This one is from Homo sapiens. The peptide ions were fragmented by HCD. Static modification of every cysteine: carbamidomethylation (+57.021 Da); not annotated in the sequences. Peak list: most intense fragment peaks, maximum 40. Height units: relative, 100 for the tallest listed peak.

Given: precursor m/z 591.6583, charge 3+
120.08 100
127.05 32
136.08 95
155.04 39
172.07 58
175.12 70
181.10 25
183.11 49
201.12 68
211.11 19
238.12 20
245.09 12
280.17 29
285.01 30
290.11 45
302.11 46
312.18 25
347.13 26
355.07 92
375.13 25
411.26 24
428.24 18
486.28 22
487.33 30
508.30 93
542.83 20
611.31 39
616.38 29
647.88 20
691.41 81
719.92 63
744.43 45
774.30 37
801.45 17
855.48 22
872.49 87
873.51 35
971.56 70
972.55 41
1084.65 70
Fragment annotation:
- imm Y, 136.08
- b2-NH3, 155.04
- b2, 172.07
- y1, 175.12
- internal-TV-H2O, 183.11
- internal-TV, 201.12
- b4-NH3, 375.13
- internal-PTVL, 411.26
- y7-NH3(2+), 428.24
- y8(2+), 486.28
- y4, 487.33
- y9(2+), 542.83
- y5, 616.38
- y12(2+), 691.41
- y13(2+), 719.92
- y6, 744.43
- y14(2+), 801.45
- y7, 872.49
- y8, 971.56
- y9, 1084.65
Assignment: GNYGPTVLVQQEALKR
Confidence: confident
Competing matches: none close
Elemental formula: C78H129N23O24 | Theoretical neutral mass: 1771.9581 Da | Error: -2.8 ppm | Backbone bonds with an ion: 10 of 15 | From protein: Branched-chain-amino-acid aminotransferase, mitochondrial (BCAT2, O15382) | Position in protein: 232-247 | Protein's organism: Homo sapiens